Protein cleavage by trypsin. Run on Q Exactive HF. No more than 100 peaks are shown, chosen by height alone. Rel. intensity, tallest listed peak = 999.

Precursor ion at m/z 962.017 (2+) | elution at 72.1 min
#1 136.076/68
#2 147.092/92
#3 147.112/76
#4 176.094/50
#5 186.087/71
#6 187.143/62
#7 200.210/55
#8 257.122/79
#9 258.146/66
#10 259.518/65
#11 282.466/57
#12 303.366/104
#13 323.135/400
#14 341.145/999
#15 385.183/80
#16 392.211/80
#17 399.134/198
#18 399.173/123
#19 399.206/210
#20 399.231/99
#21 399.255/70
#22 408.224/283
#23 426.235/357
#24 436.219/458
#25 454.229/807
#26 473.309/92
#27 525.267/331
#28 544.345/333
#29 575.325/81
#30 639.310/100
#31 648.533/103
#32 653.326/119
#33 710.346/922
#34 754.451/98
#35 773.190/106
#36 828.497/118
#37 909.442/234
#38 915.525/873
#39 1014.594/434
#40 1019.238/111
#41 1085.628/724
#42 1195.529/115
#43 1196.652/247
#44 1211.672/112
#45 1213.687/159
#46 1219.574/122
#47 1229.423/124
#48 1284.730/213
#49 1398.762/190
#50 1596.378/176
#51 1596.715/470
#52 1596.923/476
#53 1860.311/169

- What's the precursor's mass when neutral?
  Take the m/z, subtract 1.00728, multiply what remains by 2, and you get 1922.019 Da.

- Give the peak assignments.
  147.112 y1, 186.087 internal AN, 257.122 internal ANA, 258.146 internal AVS, 323.135 b3-H2O, 341.145 b3, 385.183 internal ANAQ, 426.235 a4, 436.219 b4-H2O, 454.229 b4, 473.309 y4, 525.267 b5, 544.345 y5, 639.310 b6, 710.346 b7, 828.497 y8, 909.442 b9, 915.525 y9, 1014.594 y10, 1085.628 y11, 1196.652 y12-NH3, 1213.687 y12, 1284.730 y13, 1398.762 y14

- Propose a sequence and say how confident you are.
  * (pyro)-QQTLANAQAVSANVANLVK (99%)

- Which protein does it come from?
  Putative talin (G4V654), residues 1772 to 1790 (shared; other genes: 2).

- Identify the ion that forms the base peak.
  The ion b3 accounts for m/z 341.145: the first 3 residues (QQT), charge 1+.

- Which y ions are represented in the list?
  y1, y4, y5, y8, y9, y10, y11, y12, y13 and y14.